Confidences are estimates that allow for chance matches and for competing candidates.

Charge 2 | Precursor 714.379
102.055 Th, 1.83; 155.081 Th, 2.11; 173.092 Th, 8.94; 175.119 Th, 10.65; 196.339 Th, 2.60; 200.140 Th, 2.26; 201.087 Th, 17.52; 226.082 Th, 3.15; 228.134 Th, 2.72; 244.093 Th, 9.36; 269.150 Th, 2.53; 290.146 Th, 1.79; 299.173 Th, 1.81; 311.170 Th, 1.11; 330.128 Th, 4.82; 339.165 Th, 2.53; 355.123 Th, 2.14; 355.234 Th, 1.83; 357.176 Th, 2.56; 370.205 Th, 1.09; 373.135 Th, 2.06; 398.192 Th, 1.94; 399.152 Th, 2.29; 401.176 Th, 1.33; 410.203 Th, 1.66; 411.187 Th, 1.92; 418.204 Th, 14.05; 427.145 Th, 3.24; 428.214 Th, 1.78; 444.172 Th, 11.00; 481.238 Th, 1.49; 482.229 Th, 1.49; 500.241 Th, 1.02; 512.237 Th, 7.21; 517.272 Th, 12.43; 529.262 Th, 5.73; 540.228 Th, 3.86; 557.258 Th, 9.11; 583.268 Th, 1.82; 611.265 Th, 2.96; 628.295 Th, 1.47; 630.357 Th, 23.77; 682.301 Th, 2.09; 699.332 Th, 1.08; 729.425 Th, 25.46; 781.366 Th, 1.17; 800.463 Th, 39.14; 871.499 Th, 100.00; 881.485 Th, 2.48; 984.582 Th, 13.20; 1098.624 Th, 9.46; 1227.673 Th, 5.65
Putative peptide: AEENIAAVIVGADR (0.99)
Theoretical neutral mass: 1426.7416 Da; Matched intensity: 92%; From protein: Methylthioribose-1-phosphate isomerase (MRI1, A0A8S9A081); Position in protein: 246-259; Organism: Sordaria macrospora
Assignments: y1 at 175.119, y2 at 290.146, y4 at 418.204, y5 at 517.272, y6 at 630.357, y7 at 729.425, y8 at 800.463, y9 at 871.499, y10 at 984.582, y11 at 1098.624, y12 at 1227.673, b2 at 201.087, b3 at 330.128, b4 at 444.172, b5 at 557.258, b6 at 628.295, b7 at 699.332, y4-NH3 at 401.176, y5-NH3 at 500.241, b4-NH3 at 427.145, b5-NH3 at 540.228, b6-NH3 at 611.265, b7-NH3 at 682.301, b8-NH3 at 781.366, a2 at 173.092, a5 at 529.262, int NI-CO at 200.140, int EN-H2O at 226.082, int NI at 228.134, int EN at 244.093, int NIA at 299.173, int ENI-H2O at 339.165, int EEN-H2O at 355.123, int IAAV at 355.234, int ENI at 357.176, int NIAA at 370.205, int EEN at 373.135, int ENIA at 428.214, immonium E at 102.055

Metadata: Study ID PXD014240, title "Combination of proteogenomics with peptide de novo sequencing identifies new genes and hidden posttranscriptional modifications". The biological material was derived from Sordaria macrospora. The sample: strain: R19027 (wild type); genotype: wild type; genome: PRJNA391581; material: mycelium; time: 7 days; medium: BMM liquid medium; method: trypsin digestion, pH 8. The proteins underwent trypsin digestion.